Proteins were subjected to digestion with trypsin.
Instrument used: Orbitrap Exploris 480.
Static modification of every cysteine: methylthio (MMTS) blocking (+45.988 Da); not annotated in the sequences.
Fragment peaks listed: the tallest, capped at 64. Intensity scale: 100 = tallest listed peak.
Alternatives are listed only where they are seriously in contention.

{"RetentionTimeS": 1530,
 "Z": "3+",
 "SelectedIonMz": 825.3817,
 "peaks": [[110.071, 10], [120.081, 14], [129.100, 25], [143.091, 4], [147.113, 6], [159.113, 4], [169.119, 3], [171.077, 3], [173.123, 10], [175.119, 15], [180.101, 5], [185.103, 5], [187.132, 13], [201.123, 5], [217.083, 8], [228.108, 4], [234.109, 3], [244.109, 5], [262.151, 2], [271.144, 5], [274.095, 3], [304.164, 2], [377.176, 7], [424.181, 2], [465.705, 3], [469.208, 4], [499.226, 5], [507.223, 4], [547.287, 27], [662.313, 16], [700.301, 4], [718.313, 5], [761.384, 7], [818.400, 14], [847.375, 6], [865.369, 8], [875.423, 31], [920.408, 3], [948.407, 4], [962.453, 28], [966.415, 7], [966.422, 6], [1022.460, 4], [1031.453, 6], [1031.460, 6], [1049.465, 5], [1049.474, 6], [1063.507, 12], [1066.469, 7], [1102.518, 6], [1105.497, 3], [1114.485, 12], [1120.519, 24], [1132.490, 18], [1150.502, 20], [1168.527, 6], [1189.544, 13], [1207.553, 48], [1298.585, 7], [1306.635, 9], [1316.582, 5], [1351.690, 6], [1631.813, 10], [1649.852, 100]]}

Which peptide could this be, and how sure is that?
EGKGDSGSFTTTVSGTSGGVDGISDR
Conf.: almost certain, 99%
Competing matches: none

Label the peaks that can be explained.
[(1207.553, "y13"), (875.423, "y9"), (962.453, "y10"), (547.287, "y5"), (1120.519, "y12"), (1150.502, "b25++"), (662.313, "y6"), (175.119, "y1"), (818.400, "y8"), (120.081, "imm. F"), (1189.544, "y13-H2O"), (1063.507, "y11"), (1306.635, "y14"), (865.369, "b9"), (966.415, "b10"), (377.176, "y3"), (761.384, "y7"), (1049.474, "b23++"), (1102.518, "y12-H2O"), (1168.527, "b12"), (847.375, "b9-H2O"), (1049.465, "b11-H2O"), (201.123, "int(TV)"), (718.313, "b8"), (244.109, "b5++"), (700.301, "b8-H2O"), (948.407, "b10-H2O"), (469.208, "b5-H2O"), (424.181, "b9-H2O++")]

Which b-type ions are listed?
b5, b8, b9, b10, b12, b23 and b25.

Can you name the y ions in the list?
y1, y3, y5, y6, y7, y8, y9, y10, y11, y12, y13 and y14.

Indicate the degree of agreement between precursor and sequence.
Calculated m/z: 825.3808; error: +1.1 ppm.